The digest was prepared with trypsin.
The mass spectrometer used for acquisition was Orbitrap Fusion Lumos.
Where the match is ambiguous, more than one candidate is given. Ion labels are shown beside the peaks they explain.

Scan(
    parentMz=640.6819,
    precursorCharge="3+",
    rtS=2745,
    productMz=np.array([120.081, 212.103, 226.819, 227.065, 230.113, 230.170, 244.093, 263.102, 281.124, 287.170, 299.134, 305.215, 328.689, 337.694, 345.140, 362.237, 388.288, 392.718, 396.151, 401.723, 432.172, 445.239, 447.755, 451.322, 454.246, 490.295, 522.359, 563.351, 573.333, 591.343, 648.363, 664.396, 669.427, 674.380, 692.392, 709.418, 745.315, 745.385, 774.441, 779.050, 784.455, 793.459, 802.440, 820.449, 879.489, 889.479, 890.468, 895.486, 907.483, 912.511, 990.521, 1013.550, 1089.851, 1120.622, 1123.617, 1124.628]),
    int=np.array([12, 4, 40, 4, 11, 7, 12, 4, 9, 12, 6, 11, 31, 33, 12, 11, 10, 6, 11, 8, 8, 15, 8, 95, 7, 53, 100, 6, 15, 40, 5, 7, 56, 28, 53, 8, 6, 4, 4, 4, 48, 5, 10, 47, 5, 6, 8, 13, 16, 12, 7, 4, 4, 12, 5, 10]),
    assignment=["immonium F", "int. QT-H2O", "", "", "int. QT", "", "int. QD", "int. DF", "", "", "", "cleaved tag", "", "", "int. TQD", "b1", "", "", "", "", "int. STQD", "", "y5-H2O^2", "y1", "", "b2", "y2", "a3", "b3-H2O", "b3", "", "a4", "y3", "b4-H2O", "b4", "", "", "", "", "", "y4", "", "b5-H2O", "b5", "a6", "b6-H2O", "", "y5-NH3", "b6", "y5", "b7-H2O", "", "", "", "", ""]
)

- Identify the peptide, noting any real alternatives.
  1) [+304.2071]-GQTTQSTQDFAK[+304.2071], probability 0.99

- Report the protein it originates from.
  Adventurous gliding motility protein U (Bd0417, Q6MQP3), residues 322 to 333.

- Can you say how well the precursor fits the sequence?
  That is an error of -0.4 ppm, since the calculated m/z is 640.6821.

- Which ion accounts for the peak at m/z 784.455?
  m/z 784.455: y4, the last 4 residues (DFAK), charge 1+.

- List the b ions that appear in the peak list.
  b1, b2, b3, b4, b5 and b6.